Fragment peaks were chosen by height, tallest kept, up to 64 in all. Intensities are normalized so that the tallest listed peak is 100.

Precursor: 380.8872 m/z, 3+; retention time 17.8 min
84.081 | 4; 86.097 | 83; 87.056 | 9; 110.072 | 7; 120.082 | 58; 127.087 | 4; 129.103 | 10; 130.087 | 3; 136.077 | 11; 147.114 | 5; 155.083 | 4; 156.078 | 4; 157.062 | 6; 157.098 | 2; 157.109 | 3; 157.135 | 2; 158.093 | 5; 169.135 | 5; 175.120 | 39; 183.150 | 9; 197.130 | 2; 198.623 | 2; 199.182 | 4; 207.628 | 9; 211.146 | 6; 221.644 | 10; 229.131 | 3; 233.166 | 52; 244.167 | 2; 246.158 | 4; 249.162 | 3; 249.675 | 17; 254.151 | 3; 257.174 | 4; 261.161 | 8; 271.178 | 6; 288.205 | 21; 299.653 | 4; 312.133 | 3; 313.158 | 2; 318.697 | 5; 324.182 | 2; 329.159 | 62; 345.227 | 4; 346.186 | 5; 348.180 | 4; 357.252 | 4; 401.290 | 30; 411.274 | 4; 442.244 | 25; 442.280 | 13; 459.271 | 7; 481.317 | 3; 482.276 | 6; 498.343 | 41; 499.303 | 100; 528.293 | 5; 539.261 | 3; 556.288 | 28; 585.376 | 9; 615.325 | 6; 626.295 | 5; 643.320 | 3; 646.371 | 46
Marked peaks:
  175.120 y(1)
  288.205 y(2)
  401.290 y(3)
  498.343 y(4)
  249.675 y(4)(2+)
  585.376 y(5)
  329.159 b(3)
  442.244 b(4)
  556.288 b(5)
  643.320 b(6)
  157.109 y(1)-H2O
  158.093 y(1)-NH3
  271.178 y(2)-NH3
  481.317 y(4)-NH3
  312.133 b(3)-NH3
  156.078 b(3)-H2O(2+)
  539.261 b(5)-NH3
  626.295 b(6)-NH3
  313.158 b(6)-H2O(2+)
  528.293 a(5)
  615.325 a(6)
  183.150 int(PL-CO)
  211.146 int(PL)
  86.097 immonium L/I
  87.056 immonium N
Best match: RGDINSPLLR (confidence 99%)
Formula: C48H85N17O15
Precursor mass error: -1.2 ppm
Bond coverage: 7 of 9
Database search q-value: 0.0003
Order not fixed by the main ion series: R1-D3

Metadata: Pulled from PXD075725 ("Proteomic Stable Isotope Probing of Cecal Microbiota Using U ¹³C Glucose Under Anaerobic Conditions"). Proteins extracted from anaerobic cultures, FASP trypsin digestion (30 kDa filters), desalted; 1 µg peptides on XSelect CSH C18 nanoLC, 90 min gradient, Orbitrap Fusion DDA, HCD MS2 at 30,000 resolution, 5 m/z isolation window. Sample conditions: organism: mouse cecal microbiota; treatment: 100% U-13C glucose labelling; medium: deoxygenated M9 medium with 0.3 g/L sodium thioglycolate; setting: anaerobic incubation. Protease used: trypsin. Recorded with HCD fragmentation (instrument: Orbitrap Fusion Lumos).